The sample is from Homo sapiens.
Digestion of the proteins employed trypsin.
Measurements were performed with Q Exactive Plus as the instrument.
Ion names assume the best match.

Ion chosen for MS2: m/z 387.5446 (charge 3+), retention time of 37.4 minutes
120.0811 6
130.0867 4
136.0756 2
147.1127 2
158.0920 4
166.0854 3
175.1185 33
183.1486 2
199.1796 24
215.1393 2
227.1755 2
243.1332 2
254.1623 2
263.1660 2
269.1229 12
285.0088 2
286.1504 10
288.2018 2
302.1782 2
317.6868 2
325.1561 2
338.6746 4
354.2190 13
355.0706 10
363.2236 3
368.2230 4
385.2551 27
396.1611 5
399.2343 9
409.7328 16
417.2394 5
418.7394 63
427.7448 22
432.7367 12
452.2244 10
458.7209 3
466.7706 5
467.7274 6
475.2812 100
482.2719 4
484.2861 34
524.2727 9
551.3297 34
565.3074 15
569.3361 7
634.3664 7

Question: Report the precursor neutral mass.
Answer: 1159.612 Da, the result of (m/z minus 1.00728) times 3.

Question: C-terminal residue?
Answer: It is arginine (R).

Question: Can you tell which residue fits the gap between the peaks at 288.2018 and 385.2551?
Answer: The spacing comes out at 97.0533. That corresponds to proline (P), residue mass 97.0528.

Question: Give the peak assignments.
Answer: y1+ = 175.1185, y2+ = 288.2018, y3+ = 385.2551, y5++ = 325.1561, y7++ = 467.7274, y8++ = 524.2727, b2+ = 227.1755, y1-NH3+ = 158.0920, y5-H3PO4+ = 551.3297, y6-H3PO4++ = 354.2190, y7-H3PO4++ = 418.7394, y7-H2O++ = 458.7209, y8-H3PO4++ = 475.2812, a2+ = 199.1796, LE-CO internal = 215.1393, LE internal = 243.1332, RP internal = 254.1623, ER internal = 286.1504, LER internal = 399.2343

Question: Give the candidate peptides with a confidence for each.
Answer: LLERPS[+79.9663]PIR - almost certain, 99%

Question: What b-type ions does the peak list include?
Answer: b2.

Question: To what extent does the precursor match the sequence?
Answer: Error in ppm: +0.4 (calculated m/z 387.5444).

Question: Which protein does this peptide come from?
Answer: RNA-binding protein 15 (RBM15, Q96T37), residues 695 to 703.